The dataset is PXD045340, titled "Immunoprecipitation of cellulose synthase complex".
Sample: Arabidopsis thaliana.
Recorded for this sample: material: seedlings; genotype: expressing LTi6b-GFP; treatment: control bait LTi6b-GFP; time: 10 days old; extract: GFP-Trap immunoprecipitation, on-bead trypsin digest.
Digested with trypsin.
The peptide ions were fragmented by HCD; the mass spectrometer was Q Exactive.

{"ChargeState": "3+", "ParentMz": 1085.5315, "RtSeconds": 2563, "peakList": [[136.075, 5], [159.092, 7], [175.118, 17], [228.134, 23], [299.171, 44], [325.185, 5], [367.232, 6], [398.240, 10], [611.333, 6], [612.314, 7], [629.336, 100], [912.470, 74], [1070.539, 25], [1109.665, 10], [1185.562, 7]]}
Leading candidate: INALVATAQKVPEDGWTM[Oxidation]QDGTPWPGNSVR (90%)
Mods: oxidation on M18; Monoisotopic mass: 3253.5826 Da; Explained intensity: 94%; Bond coverage: 8 of 29; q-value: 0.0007; Observed mass: 3253.573 Da; Stretches of unproven order: I1-N2, L4-V11, P12-Q19, G21-T22, P23-W24, P25-V29
Peak labels: 175.118 -> y(1), 629.336 -> y(6), 912.470 -> y(8), 1070.539 -> y(10), 1185.562 -> y(11), 228.134 -> b(2), 299.171 -> b(3), 1109.665 -> b(11), 612.314 -> y(6)-NH3, 398.240 -> internal NALV, 159.092 -> immonium W